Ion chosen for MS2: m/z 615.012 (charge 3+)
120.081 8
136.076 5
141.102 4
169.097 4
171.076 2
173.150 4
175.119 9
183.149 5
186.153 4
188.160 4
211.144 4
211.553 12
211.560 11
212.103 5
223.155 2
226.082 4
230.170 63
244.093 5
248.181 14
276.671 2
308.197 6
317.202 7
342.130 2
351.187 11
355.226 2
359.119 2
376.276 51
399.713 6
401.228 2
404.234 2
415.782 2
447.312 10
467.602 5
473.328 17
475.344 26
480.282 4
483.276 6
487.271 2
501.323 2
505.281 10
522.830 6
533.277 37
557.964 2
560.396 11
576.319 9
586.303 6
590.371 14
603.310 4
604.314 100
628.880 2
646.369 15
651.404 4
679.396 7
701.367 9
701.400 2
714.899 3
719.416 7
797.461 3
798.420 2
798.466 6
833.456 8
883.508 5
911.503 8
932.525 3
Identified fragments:
ion	m/z
y_1	376.276
y_2	475.344
y_3	590.371
y_4	719.416
y_5	833.456
y_6	932.525
b_1	317.202
b_2	404.234
b_3	533.277
b_4	604.314
b_5	701.367
b_6	798.420
b_7	911.503
y_4-H2O	701.400
b_4-H2O	586.303
a_3	505.281
a_4	576.319
a_7	883.508
int(AP-CO)	141.102
int(AP)	169.097
int(PL-CO)	183.149
int(PL)	211.144
int(NE-H2O)	226.082
int(NE)	244.093
int(PPL)	308.197
int(NED)	359.119
whole tag	230.170
Suggested sequence: [TMT6plex]-SSEAPPLVNEDVK[TMT6plex], probability 0.99
Modifications: a TMT 6/10/11-plex tag on the N-terminus and a TMT 6/10/11-plex tag on K13
Calculated mass: 1842.0140 Da
Backbone bonds with an ion: 12 of 12
From protein: Dolichyl-diphosphooligosaccharide--protein glycosyltransferase subunit 1 (Rpn1, Q91YQ5)
Residues: 26-38
Peptide ends: one end was not made by the enzyme

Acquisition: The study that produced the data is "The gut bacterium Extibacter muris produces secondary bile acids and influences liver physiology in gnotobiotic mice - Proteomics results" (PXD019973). The sample was prepared from Mus musculus. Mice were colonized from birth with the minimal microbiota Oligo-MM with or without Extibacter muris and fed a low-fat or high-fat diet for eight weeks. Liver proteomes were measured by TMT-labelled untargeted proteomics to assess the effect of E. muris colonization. enzyme=trypsin. The measurements were made on Q Exactive HF.